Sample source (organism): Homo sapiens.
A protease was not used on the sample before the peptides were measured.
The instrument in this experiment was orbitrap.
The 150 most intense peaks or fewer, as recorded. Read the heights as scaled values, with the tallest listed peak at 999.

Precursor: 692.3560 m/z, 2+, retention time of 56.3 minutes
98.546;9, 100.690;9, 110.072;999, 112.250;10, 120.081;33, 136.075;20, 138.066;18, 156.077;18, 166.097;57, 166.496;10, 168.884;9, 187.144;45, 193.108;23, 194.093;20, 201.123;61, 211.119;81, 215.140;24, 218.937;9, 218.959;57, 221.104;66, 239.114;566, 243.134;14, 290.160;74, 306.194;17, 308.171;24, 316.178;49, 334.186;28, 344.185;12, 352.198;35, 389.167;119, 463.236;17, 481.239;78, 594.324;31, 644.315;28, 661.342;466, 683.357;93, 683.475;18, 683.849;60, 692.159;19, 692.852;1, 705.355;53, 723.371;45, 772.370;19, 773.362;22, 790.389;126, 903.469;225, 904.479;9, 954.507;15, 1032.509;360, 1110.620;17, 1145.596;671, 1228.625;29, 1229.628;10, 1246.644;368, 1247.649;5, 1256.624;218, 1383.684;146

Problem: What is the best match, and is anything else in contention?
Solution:
* HTIELEPNRQF	99%

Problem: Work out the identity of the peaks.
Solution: 110.072 [Imm-H], 120.081 [Imm-F], 187.144 [int TI-CO], 211.119 [a2+], 215.140 [int TI], 221.104 [b2-H2O+], 239.114 [b2+], 243.134 [int IE], 334.186 [b3-H2O+], 344.185 [int TIE], 352.198 [b3+], 481.239 [b4+], 594.324 [b5+], 644.315 [y5-NH3+], 661.342 [y5+], 705.355 [b6-H2O+], 723.371 [b6+], 772.370 [y6-H2O+], 773.362 [y6-NH3+], 790.389 [y6+], 903.469 [y7+], 904.479 [y7+ isotope], 1032.509 [y8+], 1145.596 [y9+], 1228.625 [y10-H2O+], 1229.628 [y10-H2O+ isotope], 1246.644 [y10+], 1247.649 [y10+ isotope]

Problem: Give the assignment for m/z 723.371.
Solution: m/z 723.371 = b6+; the first 6 residues (HTIELE), charge 1+.

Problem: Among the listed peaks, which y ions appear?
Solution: y5, y6, y7, y8, y9 and y10.

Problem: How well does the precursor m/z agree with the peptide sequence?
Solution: The calculated m/z comes out at 692.3544, for an error of +2.3 ppm.

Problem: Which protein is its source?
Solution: Protein pelota homolog (PELO, Q9BRX2), residues 100 to 110.